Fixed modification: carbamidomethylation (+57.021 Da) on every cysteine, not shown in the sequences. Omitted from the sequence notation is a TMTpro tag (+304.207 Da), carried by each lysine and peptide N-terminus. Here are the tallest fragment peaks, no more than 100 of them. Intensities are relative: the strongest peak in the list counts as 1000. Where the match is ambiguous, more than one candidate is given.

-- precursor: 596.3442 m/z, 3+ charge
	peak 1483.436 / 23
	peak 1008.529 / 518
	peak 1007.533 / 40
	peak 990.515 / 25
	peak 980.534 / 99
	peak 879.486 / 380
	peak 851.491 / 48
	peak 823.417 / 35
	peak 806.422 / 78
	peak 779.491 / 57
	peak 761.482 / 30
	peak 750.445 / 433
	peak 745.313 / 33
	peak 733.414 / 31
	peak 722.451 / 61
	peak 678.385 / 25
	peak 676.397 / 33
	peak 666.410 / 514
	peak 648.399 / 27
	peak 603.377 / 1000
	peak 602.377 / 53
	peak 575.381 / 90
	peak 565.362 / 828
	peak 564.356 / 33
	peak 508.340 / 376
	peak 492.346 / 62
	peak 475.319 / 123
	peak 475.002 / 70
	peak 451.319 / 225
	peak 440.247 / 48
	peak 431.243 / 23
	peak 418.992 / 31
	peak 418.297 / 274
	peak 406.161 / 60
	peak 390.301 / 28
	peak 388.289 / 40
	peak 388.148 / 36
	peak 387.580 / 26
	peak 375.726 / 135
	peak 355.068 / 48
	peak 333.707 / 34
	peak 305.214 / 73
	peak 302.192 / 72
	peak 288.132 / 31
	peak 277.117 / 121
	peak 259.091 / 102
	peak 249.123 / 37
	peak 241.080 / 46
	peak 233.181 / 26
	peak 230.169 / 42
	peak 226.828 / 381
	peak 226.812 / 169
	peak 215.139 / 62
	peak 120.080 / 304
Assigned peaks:
mz,ion
451.319,y1 +K
508.340,y2 +G
565.362,y3 +G
666.410,y4 +T
333.707,y4^2+
779.491,y5 +L
418.297,b1 +L
475.319,b2 +G
603.377,b3 +Q
750.445,b4 +F
879.486,b5 +E
1008.529,b6 +E
648.399,y4-H2O
761.482,y5-H2O
733.414,b4-NH3
990.515,b6-H2O
390.301,a1
575.381,a3
722.451,a4
851.491,a5
980.534,a6
215.139,internal LT
241.080,internal EE-H2O
249.123,internal FE-CO
259.091,internal EE
277.117,internal FE
388.148,internal FEE-H2O
406.161,internal FEE
120.080,imm. F
305.214,whole tag
Peptide candidates:
#1 LGQFEELTGGK (secure)
Mods: only the fixed ones | Theoretical neutral mass: 1786.0122 Da | Neutral mass: 1786.011 Da

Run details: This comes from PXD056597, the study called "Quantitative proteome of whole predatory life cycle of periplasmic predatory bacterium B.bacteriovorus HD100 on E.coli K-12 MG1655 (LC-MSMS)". The sample derives from Bdellovibrio bacteriovorus HD100. Recorded for this sample: strain: HD100 and K-12 MG1655; material: cell pellet; genotype: wild type; medium: Ca/HEPES buffer. Digestion protease: trypsin. The measurements were made on Orbitrap Fusion Lumos.